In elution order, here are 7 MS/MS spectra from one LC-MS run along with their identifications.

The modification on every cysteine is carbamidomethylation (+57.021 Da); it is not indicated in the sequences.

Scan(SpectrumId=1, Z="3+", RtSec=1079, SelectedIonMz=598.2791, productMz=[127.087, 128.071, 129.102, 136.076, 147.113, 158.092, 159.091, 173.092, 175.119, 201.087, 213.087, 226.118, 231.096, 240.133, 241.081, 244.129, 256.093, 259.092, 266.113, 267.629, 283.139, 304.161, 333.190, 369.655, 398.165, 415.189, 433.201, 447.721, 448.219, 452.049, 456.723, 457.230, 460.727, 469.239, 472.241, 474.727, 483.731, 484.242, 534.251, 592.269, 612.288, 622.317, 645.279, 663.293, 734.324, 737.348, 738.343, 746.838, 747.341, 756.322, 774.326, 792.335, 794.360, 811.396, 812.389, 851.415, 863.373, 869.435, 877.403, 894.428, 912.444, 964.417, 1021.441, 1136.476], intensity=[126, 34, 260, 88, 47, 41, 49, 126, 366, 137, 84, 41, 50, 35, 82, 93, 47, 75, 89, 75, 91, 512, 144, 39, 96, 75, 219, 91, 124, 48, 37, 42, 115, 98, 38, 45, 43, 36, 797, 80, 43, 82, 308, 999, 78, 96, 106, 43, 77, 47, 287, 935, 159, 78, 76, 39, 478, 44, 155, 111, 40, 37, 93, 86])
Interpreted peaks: 175.119 [y1 +R], 304.161 [y2 +E], 433.201 [y3 +E], 534.251 [y4 +T], 267.629 [y4^2], 663.293 [y5 +E], 792.335 [y6 +E], 863.373 [y7 +A], 964.417 [y8 +T], 1021.441 [y9 +G], 1136.476 [y10 +D], 746.838 [y13^2 +DKI], 158.092 [y1-NH3], 415.189 [y3-H2O], 645.279 [y5-H2O], 774.326 [y6-H2O], 283.139 [b2-H2O], 398.165 [b3-H2O], 811.396 [b7-H2O], 912.444 [b8-H2O], 456.723 [b8-H2O^2], 592.269 [parent-H2O^3], 173.092 [internal TA], 201.087 [internal AE], 213.087 [internal ET-H2O], 231.096 [internal ET], 241.081 [internal EE-H2O], 244.129 [internal KD], 259.092 [internal EE], 472.241 [internal DKID], 747.341 [y13^2 isotope]
Shortlist:
1. [Carbamyl]-EKDKIDGTAEETEER	99%
Source protein: Nuclear receptor corepressor 1 (NCOR1, O75376); Organism: Homo sapiens

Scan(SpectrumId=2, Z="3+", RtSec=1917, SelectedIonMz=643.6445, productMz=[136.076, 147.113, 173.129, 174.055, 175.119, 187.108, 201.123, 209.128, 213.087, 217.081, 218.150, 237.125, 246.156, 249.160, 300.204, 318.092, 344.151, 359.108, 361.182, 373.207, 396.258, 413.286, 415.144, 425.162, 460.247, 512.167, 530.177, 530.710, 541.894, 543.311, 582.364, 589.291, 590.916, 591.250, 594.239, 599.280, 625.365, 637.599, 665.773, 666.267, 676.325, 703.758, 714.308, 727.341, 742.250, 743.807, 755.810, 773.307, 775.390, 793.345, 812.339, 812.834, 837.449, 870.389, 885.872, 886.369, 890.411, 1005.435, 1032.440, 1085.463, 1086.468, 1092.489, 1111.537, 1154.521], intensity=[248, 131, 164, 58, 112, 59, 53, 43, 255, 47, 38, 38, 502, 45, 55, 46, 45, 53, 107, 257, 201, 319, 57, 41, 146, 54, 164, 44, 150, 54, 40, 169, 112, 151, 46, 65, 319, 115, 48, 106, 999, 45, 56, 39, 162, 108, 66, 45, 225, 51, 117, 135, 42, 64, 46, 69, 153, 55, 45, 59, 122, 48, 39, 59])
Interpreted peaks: 175.119 [y1 +R], 246.156 [y2 +A], 361.182 [y3 +D], 460.247 [y4 +V], 589.291 [y5 +E], 676.325 [y6 +S], 775.390 [y7 +V], 890.411 [y8 +D], 1005.435 [y9 +D], 1092.489 [y10 +S], 300.204 [b2 +[Carbamyl]-KK], 413.286 [b3 +I], 625.365 [b5 +PD], 837.449 [b7 +PD], 1154.521 [b10 +SDD], 344.151 [y3-NH3], 396.258 [b3-NH3], 187.108 [internal VS], 213.087 [internal PD], 217.081 [internal SE], 318.092 [internal DSD], 415.144 [internal DPDS]
Shortlist:
1. [Carbamyl]-KKIPDPDSDDVSEVDAR	99%
Source protein: SWI/SNF-related matrix-associated actin-dependent regulator of chromatin subfamily A member 4 (SMARCA4, P51532); Organism: Homo sapiens

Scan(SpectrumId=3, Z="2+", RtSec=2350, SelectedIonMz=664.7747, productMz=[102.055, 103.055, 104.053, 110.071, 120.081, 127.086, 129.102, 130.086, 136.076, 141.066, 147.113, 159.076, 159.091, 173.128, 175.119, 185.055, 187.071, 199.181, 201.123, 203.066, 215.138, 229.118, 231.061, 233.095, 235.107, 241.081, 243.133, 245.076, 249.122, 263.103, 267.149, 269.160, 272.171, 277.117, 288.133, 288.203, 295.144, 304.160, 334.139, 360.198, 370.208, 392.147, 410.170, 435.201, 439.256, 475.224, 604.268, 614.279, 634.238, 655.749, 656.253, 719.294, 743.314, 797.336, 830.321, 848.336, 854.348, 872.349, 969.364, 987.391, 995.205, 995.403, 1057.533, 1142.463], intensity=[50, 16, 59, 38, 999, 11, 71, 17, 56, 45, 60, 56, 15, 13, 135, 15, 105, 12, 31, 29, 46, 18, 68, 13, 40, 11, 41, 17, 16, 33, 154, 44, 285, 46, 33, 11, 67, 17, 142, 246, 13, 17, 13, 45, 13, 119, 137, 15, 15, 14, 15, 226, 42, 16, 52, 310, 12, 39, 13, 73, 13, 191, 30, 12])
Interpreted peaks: 175.119 [y1 +R], 360.198 [y3 +GQ], 475.224 [y4 +N[Deamidated]], 604.268 [y5 +E], 719.294 [y6 +D], 848.336 [y7 +E], 995.403 [y8 +F], 1142.463 [y9 +F], 187.071 [b2 +AD], 334.139 [b3 +F], 830.321 [y7-H2O], 159.076 [a2], 656.253 [parent-NH3^2], 235.107 [internal DF-CO], 245.076 [internal ED], 249.122 [internal FE-CO], 263.103 [internal DF], 267.149 [internal FF-CO], 277.117 [internal FE], 295.144 [internal FF], 392.147 [internal FED], 410.170 [internal DFF], 102.055 [Imm-E], 120.081 [Imm-F]
Shortlist:
1. ADFFEDEN[Deamidated]GQR	95%
Source protein: Fatty acid CoA ligase Acsl3 (ACSL3, O95573); Organism: Homo sapiens
Probably co-isolated: DDLDEEEDTHL/2 at m/z 665.77, with 231.061 [b2], 269.160 [y2], 370.208 [y3], 614.279 [y5], 743.314 [y6], 987.391 [y8]

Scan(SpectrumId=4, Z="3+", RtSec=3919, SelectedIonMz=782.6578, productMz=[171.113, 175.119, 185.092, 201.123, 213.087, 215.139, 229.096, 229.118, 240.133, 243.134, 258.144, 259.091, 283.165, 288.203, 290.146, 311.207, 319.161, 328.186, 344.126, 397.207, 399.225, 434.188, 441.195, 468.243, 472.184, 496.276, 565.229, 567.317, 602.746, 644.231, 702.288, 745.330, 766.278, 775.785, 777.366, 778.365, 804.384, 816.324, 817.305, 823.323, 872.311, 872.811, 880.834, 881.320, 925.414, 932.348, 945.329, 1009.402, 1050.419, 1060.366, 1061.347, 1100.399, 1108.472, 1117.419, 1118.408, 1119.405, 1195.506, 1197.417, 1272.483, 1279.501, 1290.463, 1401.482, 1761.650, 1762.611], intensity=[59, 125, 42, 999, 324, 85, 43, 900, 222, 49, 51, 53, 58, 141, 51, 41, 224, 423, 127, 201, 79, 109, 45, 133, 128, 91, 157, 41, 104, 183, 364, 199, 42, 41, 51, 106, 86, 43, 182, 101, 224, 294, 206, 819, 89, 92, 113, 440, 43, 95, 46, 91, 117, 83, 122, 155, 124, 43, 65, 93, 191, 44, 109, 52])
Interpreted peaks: 319.161 [y3 +GDK], 434.188 [y4 +D], 565.229 [y5 +M], 702.288 [y6 +H], 817.305 [y7 +N[Deamidated]], 932.348 [y8 +D], 1118.408 [y10 +GE], 1290.463 [y12 +GD], 1761.650 [y16], 881.320 [y16^2], 229.118 [b2 +DL], 328.186 [b3 +V], 399.225 [b4 +A], 1100.399 [y10-H2O], 1401.482 [y13-NH3], 766.278 [y14-H2O^2], 872.311 [y16-H2O^2], 872.811 [y16-NH3^2], 1050.419 [y20-H2O^2], 468.243 [b5-H2O], 567.317 [b6-H2O], 201.123 [a2], 171.113 [internal VA], 185.092 [internal PD-CO], 213.087 [internal PD], 240.133 [internal VAS-H2O], 258.144 [internal VAS], 344.126 [internal PDM], 472.184 [internal PDMQ], 644.231 [internal PDMQGD], 1119.405 [y10 isotope]
Shortlist:
1. DLVASVPDMQGDGEDN[Deamidated]HMDGDK	99%
Source protein: Dr1-associated corepressor (DRAP1, Q14919); Organism: Homo sapiens

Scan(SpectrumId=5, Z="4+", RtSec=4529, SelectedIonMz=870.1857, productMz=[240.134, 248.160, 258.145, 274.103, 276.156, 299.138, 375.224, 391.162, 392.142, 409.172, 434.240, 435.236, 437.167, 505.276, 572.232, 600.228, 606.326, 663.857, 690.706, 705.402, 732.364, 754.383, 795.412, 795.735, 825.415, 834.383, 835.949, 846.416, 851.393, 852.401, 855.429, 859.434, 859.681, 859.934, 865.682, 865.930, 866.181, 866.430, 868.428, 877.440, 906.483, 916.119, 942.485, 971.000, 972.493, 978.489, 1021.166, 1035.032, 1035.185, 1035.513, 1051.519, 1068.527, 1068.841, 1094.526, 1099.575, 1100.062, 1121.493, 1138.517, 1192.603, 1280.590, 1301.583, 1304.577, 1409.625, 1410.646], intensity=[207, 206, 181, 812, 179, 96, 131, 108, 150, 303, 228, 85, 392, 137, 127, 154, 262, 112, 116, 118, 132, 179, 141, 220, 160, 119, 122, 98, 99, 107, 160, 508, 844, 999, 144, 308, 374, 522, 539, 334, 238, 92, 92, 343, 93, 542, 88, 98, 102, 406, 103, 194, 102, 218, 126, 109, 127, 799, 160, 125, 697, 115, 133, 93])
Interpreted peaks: 276.156 [y2 +EK], 375.224 [y3 +V], 732.364 [y6 +PME], 942.485 [y8 +PL], 663.857 [y11^2 +VER], 906.483 [y16^2], 971.000 [y17^2 +E], 1035.032 [y18^2 +K], 1099.575 [y19^2 +E], 1192.603 [y21^2 +GE], 795.412 [y21^3], 754.383 [b6], 868.428 [b7 +N], 1094.526 [b9 +PE], 1280.590 [b11 +GE], 1409.625 [b12 +E], 916.119 [b24^3], 1035.185 [b27^3 +PME], 258.145 [y2-H2O], 851.393 [b7-NH3], 865.682 [parent-H2O^4], 865.930 [parent-NH3^4], 852.401 [b7-NH3 isotope], 866.181 [parent-NH3^4 isotope], 866.430 [parent-NH3^4 2nd isotope]
Shortlist:
1. [Carbamyl]-RPKEAENPEGEEKEAATLEVERPLPMEVEK	90%
Source protein: Hepatoma-derived growth factor (HDGF, P51858); Organism: Homo sapiens

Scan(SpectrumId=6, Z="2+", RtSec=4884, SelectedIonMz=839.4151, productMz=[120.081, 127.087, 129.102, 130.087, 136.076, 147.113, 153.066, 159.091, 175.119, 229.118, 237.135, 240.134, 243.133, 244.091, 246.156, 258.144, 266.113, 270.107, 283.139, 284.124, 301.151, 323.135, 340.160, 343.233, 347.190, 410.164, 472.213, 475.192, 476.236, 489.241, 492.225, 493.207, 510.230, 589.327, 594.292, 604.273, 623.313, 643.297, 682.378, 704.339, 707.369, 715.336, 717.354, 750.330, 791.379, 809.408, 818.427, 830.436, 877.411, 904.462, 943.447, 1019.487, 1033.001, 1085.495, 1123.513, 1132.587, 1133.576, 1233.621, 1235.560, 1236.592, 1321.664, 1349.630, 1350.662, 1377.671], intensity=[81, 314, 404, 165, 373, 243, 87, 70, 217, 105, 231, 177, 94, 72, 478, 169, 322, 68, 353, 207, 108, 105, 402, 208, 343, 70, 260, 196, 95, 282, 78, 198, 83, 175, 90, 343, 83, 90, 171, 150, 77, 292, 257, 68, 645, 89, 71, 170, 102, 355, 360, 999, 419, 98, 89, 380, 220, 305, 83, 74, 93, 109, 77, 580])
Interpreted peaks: 147.113 [y1 +K], 347.190 [y3 +AE], 476.236 [y4 +E], 589.327 [y5 +L], 704.339 [y6 +D], 791.379 [y7 +S], 904.462 [y8 +L], 1019.487 [y9 +D], 1132.587 [y10 +L], 1233.621 [y11 +T], 1377.671 [y13 +GS], 301.151 [b2 +[Carbamyl]-EK], 129.102 [y1-H2O], 130.087 [y1-NH3], 258.144 [y2-H2O], 283.139 [b2-H2O], 284.124 [b2-NH3], 340.160 [b3-H2O], 229.118 [internal LD], 243.133 [internal LE]
Shortlist:
1. [Carbamyl]-EKGSTLDLSDLEAEK	99%
Source protein: Stearoyl-CoA desaturase (SCD, O00767); Organism: Homo sapiens

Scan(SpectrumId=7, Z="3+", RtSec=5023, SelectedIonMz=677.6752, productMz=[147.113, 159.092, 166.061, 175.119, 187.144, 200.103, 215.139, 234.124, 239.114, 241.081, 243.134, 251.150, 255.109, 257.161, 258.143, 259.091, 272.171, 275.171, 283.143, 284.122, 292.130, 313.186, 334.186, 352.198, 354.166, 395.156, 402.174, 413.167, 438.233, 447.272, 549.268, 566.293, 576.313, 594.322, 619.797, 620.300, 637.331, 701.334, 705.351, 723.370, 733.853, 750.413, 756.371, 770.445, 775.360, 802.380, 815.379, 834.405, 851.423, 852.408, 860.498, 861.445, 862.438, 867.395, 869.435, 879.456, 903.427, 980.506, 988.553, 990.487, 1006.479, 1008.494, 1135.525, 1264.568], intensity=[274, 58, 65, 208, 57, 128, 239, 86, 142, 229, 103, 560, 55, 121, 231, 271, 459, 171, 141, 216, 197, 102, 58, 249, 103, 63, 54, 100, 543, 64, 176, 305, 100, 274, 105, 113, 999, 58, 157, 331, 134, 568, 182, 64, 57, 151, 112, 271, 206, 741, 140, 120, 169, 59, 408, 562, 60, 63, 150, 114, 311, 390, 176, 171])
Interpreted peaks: 147.113 [y1 +K], 275.171 [y2 +Q], 438.233 [y3 +Y], 566.293 [y4 +Q], 637.331 [y5 +A], 750.413 [y6 +L], 879.456 [y7 +E], 1008.494 [y8 +E], 251.150 [b2 +LH], 352.198 [b3 +T], 594.322 [b5 +LE], 723.370 [b6 +E], 852.408 [b7 +E], 257.161 [y2-H2O], 258.143 [y2-NH3], 549.268 [y4-NH3], 620.300 [y5-NH3], 861.445 [y7-H2O], 990.487 [y8-H2O], 775.360 [y12-NH3^2], 334.186 [b3-H2O], 447.272 [b4-H2O], 576.313 [b5-H2O], 705.351 [b6-H2O], 834.405 [b7-H2O], 1006.479 [b8-NH3], 1135.525 [b9-NH3], 1264.568 [b10-NH3], 187.144 [internal TL-CO], 200.103 [internal AQ], 215.139 [internal TL], 239.114 [internal HT], 241.081 [internal EE-H2O], 243.134 [internal LE], 259.091 [internal EE], 292.130 [internal QY], 313.186 [internal LAQ]
Shortlist:
1. LHTLEEEK[Carbamyl]EELAQYQK	99%
Source protein: Structural maintenance of chromosomes protein 3 (SMC3, Q9UQE7); Organism: Homo sapiens

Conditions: The sample was obtained from Homo sapiens. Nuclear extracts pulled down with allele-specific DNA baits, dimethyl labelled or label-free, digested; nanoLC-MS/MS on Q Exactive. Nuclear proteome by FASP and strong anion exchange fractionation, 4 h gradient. For digestion, trypsin was used. The spectra were recorded with HCD fragmentation.